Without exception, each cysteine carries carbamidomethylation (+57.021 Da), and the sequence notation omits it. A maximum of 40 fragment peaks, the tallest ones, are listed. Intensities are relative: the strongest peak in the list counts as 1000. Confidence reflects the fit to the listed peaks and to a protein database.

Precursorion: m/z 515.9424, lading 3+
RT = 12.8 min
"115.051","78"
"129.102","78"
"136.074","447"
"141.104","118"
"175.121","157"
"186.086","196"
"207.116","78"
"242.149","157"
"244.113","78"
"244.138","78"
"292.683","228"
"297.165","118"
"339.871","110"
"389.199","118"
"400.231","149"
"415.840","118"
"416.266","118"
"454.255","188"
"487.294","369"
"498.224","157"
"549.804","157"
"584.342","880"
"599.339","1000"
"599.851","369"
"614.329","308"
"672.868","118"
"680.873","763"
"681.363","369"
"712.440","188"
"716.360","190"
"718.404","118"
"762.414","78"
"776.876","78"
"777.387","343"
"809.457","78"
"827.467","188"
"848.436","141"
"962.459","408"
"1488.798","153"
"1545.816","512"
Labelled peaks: 115.051 b2; 136.074 Imm-Y; 175.121 y1; 186.086 b3; 242.149 int QI; 292.683 y5²⁺; 400.231 int RDK; 416.266 y3; 487.294 y4; 549.804 y9²⁺; 584.342 y5; 599.339 y10²⁺; 680.873 y11²⁺; 712.440 y6; 809.457 y7-H2O; 827.467 y7; 962.459 b9; 1488.798 y13; 1545.816 parent
Proposed sequence: GGAYVDRDKPAQIR (99%)
Mass error: -0.4 ppm | Backbone bonds with an ion: 11 of 13 | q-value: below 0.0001 | Stretches of unproven order: D6-R7, Q12-I13

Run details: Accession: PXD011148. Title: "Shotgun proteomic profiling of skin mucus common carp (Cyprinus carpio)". The sample is from Cyprinus carpio. Sample details: material: skin mucus; treatment: non-exposed control; group: non-exposed control. Protease used: trypsin. Acquired on TripleTOF 5600.